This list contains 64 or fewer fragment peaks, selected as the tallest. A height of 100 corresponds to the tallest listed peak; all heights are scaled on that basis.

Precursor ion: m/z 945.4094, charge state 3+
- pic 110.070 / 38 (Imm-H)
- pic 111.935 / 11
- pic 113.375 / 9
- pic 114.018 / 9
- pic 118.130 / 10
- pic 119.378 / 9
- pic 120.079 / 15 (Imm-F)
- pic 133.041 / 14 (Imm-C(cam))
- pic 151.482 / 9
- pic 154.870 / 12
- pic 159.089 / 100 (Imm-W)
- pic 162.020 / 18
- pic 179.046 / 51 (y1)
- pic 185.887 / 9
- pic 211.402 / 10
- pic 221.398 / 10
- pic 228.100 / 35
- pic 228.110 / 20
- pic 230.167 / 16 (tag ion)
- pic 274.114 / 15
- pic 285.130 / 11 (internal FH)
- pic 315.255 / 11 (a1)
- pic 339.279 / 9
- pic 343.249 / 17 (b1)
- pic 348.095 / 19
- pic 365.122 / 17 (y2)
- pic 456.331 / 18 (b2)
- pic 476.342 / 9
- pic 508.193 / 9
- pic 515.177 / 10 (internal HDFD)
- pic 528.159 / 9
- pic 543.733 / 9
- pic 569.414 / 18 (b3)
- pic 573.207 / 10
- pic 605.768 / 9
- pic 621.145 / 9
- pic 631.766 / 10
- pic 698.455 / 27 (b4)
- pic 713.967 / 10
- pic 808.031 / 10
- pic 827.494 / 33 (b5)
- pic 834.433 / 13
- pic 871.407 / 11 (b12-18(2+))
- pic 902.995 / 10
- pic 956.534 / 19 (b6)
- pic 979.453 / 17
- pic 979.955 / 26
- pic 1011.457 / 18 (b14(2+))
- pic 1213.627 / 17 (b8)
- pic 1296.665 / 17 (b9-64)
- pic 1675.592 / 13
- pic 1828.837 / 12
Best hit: [TMT6plex]-ILLEEEQEM[Oxidation]FHDFDYVADWC[Carbamidomethyl]
Estimated confidence: very likely
Calculated monoisotopic mass: 2833.2454 Da; Explained intensity: 55%; Backbone bonds with an ion: 10 of 19; Taxon: Mus musculus; Residues the ladder does not order: Q7-E8, M9-D14, Y15-D18

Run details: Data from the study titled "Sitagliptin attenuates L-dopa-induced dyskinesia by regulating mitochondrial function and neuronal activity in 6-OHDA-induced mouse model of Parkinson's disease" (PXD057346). The biological material was derived from Mus musculus. The sample: run type: fraction series; material: striatum; mixed conditions: vehicle + L-dopa and sitagliptin + L-dopa; fraction: fraction 05. Enzyme: trypsin. The peptide ions were fragmented by HCD; the mass spectrometer was Orbitrap Exploris 240.